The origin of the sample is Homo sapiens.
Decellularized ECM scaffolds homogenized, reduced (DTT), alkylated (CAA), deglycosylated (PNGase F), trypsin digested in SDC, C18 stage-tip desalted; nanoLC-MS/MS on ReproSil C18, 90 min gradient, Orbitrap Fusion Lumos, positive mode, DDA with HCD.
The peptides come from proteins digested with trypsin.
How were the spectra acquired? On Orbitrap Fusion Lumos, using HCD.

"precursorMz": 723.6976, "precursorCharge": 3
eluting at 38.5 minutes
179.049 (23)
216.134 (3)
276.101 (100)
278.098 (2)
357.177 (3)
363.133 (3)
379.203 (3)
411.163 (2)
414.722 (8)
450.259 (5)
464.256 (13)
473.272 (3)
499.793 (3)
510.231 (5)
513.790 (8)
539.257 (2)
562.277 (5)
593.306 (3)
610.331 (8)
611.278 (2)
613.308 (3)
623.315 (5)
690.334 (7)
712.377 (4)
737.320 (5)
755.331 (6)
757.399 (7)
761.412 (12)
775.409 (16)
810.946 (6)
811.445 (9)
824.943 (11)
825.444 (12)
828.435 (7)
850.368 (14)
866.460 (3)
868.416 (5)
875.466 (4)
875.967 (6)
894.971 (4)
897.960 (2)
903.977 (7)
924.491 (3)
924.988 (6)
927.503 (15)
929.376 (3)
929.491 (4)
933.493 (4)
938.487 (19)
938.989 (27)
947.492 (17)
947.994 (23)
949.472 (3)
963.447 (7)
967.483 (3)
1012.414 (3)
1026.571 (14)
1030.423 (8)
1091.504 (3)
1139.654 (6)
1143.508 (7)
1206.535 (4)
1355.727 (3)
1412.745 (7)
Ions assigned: 179.049 is y1, 276.101 is y2, 363.133 is y3, 929.376 is y9, 1030.423 is y10, 1143.508 is y11, 216.134 is b2, 473.272 is b5, 610.331 is b6, 757.399 is b7, 379.203 is b7++, 828.435 is b8, 414.722 is b8++, 927.503 is b9, 464.256 is b9++, 1026.571 is b10, 513.790 is b10++, 1139.654 is b11, 1355.727 is b13, 1412.745 is b14, 775.409 is b15++, 824.943 is b16++, 875.466 is b17++, 903.977 is b18++, 947.492 is b19++, 1012.414 is y10-H2O, 357.177 is b4-NH3, 593.306 is b6-NH3, 866.460 is b17-H2O++, 894.971 is b18-H2O++, 938.487 is b19-H2O++, 938.989 is b19-NH3++, 411.163 is internal-TDGH, 825.444 is b16++ 13C, 875.967 is b17++ 13C, 947.994 is b19++ 13C
ID: SKGTVHFAVVITDGHVTGSPC[+57.0215] 99%
PTMs: carbamidomethylation on C21 | Elemental formula: C94H149N27O30S | Calculated monoisotopic mass: 2168.0684 Da | Precursor mass error: +1.2 ppm | Matched intensity: 75% | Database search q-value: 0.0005 | Taxon: Homo sapiens | Order not shown by the fragments: S1-K2, G3-V5